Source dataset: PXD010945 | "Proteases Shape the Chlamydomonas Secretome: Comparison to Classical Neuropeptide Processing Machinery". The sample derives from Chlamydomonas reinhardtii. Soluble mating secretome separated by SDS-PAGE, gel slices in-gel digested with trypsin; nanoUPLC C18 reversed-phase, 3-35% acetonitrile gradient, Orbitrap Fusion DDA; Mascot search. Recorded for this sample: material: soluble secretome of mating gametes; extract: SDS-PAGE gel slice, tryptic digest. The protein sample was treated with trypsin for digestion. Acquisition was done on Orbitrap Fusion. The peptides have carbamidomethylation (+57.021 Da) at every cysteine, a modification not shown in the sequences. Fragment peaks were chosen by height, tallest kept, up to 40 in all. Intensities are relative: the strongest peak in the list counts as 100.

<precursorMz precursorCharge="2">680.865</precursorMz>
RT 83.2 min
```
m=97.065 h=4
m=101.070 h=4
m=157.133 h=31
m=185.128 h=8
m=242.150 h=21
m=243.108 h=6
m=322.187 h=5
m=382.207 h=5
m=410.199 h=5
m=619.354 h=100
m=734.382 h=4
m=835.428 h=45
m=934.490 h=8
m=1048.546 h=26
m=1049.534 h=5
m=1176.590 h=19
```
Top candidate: ALGANVTDPTVFR
Certainty: 0.99
Chemical formula: C60H97N17O19
Calculated mass: 1359.7147 Da
From protein: cysteine--tRNA ligase (CHLRE_03g169850v5, A0A2K3DWZ7)
Species: Chlamydomonas reinhardtii
Stretches of unproven order: A1-L2, P9-V11, F12-R13
Assignments:
322.187,y2
619.354,y5
734.382,y6
835.428,y7
934.490,y8
1048.546,y9
1176.590,y11
185.128,b2
242.150,b3
410.199,b5-NH3
157.133,a2
243.108,internal GAN